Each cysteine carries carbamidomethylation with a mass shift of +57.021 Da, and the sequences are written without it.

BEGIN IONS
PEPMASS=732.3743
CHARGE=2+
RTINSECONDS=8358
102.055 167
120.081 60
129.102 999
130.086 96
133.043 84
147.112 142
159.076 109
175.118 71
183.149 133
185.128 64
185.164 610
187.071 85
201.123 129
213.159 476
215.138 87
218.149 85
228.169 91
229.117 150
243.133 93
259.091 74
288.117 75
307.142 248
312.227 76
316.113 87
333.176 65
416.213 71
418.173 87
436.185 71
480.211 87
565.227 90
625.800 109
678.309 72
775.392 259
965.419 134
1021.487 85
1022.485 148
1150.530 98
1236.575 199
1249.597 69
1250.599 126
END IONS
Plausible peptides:
- KVSALSAELEECK, secure
Modifications: only the fixed ones
Molecular formula: C61H106N16O23S
Calculated mass: 1462.7337 Da
Matched intensity: 42%
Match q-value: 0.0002
Fragment matches: 129.102 y1-H2O, 307.142 y2, 1236.575 y11, 102.055 immonium E, 147.112 y1, 965.419 y8, 130.086 y1-NH3, 228.169 b2, 565.227 y4, 418.173 y3-H2O, 133.043 immonium C(cam), 288.117 SAE internal, 678.309 y5, 436.185 y3
Probable second peptide in the scan: LVVEGEELIM(+15.99)DAK, 2+, precursor 731.38. Ions: 213.159 b2, 218.149 y2, 312.227 b3, 333.176 y3, 480.211 y4, 1021.487 y9, 1150.530 y10, 1249.597 y11

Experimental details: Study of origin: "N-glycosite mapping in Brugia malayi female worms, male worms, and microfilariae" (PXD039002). The sample is from Brugia malayi. Recorded for this sample: material: whole worms; time: adult male; treatment: PNGase F deglycosylation in 18O water; extract: total tryptic peptides (no enrichment). Proteolytic enzyme: trypsin. Recorded on Q Exactive.